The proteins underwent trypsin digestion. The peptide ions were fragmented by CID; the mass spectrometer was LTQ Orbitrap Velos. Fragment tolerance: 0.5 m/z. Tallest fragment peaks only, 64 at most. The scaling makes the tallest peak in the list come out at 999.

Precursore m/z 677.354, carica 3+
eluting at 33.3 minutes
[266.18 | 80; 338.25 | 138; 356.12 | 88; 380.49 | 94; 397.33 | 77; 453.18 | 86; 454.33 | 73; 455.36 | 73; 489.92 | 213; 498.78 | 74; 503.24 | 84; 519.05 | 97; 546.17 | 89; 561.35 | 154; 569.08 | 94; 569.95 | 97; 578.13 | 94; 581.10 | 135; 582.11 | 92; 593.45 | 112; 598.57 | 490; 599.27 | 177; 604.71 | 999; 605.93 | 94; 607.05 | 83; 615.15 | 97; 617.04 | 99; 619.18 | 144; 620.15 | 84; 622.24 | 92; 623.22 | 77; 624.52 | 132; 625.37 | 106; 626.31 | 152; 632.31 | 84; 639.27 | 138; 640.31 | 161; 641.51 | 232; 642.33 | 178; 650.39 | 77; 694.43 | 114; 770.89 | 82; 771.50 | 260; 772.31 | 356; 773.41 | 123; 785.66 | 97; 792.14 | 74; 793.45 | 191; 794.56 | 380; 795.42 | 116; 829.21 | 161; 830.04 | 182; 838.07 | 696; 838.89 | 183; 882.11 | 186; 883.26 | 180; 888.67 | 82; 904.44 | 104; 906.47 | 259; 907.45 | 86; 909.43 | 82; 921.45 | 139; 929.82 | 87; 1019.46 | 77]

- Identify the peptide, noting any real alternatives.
  AFHSSLHESIQK(+8)PYNQK(+8) - firm

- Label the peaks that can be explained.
  338.25 -> b3-H2O, 356.12 -> b3, 455.36 -> b8++, 498.78 -> b9++, 561.35 -> y9++, 604.71 -> y15+++, 640.31 -> y5-NH3, 694.43 -> y11++, 793.45 -> y6, 794.56 -> y13++, 838.07 -> y14++, 906.47 -> y15++, 909.43 -> b8, 921.45 -> y7